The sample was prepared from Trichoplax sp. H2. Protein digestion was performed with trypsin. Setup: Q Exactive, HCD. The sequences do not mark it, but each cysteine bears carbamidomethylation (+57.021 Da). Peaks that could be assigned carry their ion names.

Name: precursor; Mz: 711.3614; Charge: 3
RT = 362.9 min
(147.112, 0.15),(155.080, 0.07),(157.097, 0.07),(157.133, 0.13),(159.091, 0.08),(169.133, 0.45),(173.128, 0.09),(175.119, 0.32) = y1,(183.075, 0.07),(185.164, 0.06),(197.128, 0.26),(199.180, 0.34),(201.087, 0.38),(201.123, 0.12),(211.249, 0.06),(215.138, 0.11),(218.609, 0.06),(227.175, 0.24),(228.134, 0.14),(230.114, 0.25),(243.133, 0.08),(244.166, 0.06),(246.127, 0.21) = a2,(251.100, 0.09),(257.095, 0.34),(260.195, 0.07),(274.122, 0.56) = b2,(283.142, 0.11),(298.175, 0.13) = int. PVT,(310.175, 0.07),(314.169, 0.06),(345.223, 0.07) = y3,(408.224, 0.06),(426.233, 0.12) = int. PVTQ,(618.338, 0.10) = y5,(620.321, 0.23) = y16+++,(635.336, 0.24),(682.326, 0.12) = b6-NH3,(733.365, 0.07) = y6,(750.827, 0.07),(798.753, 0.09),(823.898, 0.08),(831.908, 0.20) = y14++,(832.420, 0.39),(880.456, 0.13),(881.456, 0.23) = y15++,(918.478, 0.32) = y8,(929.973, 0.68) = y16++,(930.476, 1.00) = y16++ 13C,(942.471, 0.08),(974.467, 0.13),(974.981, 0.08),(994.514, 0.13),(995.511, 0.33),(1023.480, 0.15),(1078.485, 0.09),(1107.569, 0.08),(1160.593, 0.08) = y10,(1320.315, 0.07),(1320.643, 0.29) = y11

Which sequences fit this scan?
LCPVTQICEIGKDCIGLR
Certainty: 99%
Competing matches: n/a